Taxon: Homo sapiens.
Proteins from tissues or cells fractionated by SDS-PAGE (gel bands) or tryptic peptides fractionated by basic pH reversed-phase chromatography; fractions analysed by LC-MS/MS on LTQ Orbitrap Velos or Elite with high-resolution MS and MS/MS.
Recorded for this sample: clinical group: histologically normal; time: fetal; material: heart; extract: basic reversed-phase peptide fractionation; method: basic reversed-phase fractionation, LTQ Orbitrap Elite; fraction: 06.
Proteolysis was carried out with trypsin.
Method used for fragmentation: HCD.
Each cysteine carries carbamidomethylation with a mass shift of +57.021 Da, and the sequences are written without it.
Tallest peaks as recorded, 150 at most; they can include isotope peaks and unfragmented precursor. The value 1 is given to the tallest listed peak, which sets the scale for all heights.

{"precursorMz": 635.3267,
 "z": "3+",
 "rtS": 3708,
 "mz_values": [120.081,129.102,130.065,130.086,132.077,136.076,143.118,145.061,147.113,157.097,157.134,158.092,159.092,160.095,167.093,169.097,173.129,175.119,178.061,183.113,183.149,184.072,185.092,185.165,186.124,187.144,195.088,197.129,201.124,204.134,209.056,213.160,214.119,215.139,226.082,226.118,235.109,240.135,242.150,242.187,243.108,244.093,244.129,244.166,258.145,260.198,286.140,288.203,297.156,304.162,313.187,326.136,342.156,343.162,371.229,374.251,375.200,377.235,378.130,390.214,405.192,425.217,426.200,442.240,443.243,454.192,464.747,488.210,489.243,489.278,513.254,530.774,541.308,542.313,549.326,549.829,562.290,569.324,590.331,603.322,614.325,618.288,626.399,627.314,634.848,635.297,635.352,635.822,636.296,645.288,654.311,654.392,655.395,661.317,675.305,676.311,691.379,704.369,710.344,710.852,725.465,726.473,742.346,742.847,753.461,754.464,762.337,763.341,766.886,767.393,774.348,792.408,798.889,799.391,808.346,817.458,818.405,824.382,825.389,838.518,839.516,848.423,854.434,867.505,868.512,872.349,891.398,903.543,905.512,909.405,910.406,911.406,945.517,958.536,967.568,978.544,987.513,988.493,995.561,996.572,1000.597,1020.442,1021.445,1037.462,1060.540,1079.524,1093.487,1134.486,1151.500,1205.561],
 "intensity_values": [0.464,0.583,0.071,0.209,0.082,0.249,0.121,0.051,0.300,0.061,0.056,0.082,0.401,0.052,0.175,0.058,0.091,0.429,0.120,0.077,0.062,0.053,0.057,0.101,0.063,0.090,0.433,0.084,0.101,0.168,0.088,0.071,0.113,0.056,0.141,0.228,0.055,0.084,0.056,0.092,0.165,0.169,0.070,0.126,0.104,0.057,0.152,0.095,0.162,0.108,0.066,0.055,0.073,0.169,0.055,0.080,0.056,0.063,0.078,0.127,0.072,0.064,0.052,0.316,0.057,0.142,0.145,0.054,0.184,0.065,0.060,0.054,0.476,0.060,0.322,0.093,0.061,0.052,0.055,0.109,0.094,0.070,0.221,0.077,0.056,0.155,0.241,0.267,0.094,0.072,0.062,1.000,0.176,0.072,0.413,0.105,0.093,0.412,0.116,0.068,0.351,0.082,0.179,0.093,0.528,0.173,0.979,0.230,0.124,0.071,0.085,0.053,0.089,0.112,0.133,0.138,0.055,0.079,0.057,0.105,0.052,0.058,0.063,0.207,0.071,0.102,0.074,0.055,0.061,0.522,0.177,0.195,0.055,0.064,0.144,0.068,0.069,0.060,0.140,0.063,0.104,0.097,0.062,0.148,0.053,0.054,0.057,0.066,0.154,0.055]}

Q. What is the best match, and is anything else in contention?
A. RIGDVLVNQFSGENAER (99%)

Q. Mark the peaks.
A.
mz,ion
120.08,imm F
158.09,y1-NH3
175.12,y1
286.14,int. IGD
304.16,y2
375.20,y3
377.24,b7²⁺
425.22,b4-NH3
442.24,b4
443.24,b4 M+1
489.24,y4
489.28,b9-H2O²⁺
541.31,b5
542.31,b5 M+1
618.29,y5
626.40,a6
654.39,b6
655.40,b6 M+1
675.31,y6
676.31,y6 M+1
725.47,a7
726.47,a7 M+1
753.46,b7
754.46,b7 M+1
762.34,y7
763.34,y7 M+1
867.51,b8
868.51,b8 M+1
891.40,y8-H2O
909.41,y8
910.41,y8 M+1
911.41,y8 M+2
967.57,a9
978.54,b9-NH3
995.56,b9
996.57,b9 M+1
1020.44,y9-NH3
1021.45,y9-NH3 M+1
1037.46,y9
1134.49,y10-NH3
1151.50,y10